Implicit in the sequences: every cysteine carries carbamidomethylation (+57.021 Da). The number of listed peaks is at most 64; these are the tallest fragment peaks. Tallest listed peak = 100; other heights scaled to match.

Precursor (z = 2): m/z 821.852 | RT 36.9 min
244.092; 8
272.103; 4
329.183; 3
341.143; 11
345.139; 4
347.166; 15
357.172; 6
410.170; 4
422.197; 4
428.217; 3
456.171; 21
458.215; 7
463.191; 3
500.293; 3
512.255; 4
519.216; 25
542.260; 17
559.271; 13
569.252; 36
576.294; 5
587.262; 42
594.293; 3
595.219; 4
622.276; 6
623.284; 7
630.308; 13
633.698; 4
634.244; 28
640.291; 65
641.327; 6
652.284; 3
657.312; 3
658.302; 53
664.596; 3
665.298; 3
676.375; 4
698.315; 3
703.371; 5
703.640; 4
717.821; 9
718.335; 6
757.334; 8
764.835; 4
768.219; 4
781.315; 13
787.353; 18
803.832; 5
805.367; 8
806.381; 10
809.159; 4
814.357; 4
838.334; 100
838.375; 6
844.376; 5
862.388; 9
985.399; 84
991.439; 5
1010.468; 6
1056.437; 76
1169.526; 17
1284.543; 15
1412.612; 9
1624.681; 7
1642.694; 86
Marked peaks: 347.166 y3+, 519.216 y5+, 634.244 y6+, 781.315 y7+, 838.334 y8+, 985.399 y9+, 1056.437 y10+, 1169.526 y11+, 1284.543 y12+, 1412.612 y14+, 757.334 y15++, 587.262 b6+, 658.302 b7+, 805.367 b8+, 862.388 b9+, 341.143 b4-H2O+, 456.171 b5-H2O+, 569.252 b6-H2O+, 640.291 b7-H2O+, 787.353 b8-H2O+, 844.376 b9-H2O+, 991.439 b10-H2O+, 559.271 a6+, 630.308 a7+, 1642.694 prec+, 244.092 int. GAD, 345.139 int. TGAD
First choice: ETGADLAFGFDGDGDR, probability 99%
Modified residues: none
Intensity explained: 81%
Backbone bonds with an ion: 11 of 15
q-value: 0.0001
Protein match: Phosphomannomutase/phosphoglucomutase (CCNA_02347, A0A0H3CAF5)
Protein's organism: Caulobacter vibrioides

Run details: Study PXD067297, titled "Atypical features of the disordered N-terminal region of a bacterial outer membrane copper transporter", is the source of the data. The sample was prepared from Caulobacter vibrioides NA1000. Digest: trypsin. Tandem mass spectra were obtained on timsTOF Pro.